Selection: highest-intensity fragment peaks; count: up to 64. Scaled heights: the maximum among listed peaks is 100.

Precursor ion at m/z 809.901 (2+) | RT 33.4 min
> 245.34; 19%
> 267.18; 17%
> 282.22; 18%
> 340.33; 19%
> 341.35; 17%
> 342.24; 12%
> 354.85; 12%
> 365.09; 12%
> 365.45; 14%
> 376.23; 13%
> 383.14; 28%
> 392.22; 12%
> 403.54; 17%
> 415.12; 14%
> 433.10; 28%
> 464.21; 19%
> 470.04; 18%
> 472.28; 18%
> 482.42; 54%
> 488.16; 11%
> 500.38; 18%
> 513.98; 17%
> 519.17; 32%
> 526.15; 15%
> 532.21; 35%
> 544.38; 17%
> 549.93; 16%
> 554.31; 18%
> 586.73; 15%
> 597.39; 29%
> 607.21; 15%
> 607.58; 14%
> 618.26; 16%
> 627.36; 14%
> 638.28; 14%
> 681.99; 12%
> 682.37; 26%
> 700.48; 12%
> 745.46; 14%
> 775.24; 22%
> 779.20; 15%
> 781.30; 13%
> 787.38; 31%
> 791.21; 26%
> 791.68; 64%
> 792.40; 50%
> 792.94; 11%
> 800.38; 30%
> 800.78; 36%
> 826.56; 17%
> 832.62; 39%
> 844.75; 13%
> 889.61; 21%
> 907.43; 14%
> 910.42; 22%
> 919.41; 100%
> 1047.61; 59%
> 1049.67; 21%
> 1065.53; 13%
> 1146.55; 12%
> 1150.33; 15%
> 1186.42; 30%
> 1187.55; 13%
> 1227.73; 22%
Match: GINTSVQSGPAAGSTGSK
Match confidence: fairly confident, 90%
Other contenders: none found
Modifications: none
Formula: C65H111N21O27
Monoisotopic mass: 1617.7958 Da
Matched intensity: 33%
Bond coverage: 7 of 17
Organism: Prymnesium parvum
Fragment ions:
267.18 → b3-H2O+
392.22 → y4+
544.38 → a6+
554.31 → b6-H2O+
607.21 → y7+
682.37 → b7-H2O+
700.48 → b7+
775.24 → y9+
787.38 → b8+
800.78 → parent-H2O++
826.56 → b9-H2O+
832.62 → y10+
919.41 → y11+
1047.61 → y12+
1065.53 → b12-H2O+
1146.55 → y13+
1227.73 → b14+

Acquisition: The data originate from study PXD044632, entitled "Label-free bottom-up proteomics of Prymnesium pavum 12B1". The sample originates from Prymnesium parvum. Sample conditions: strain: 12B1; material: lyophilized cell pellet; extract: tryptic peptides (urea/SDS lysate). Enzyme used for proteolysis: trypsin. MS2 spectra: CID, acquired on Orbitrap Fusion. Fragment masses are of low resolution, good to about 0.5 m/z.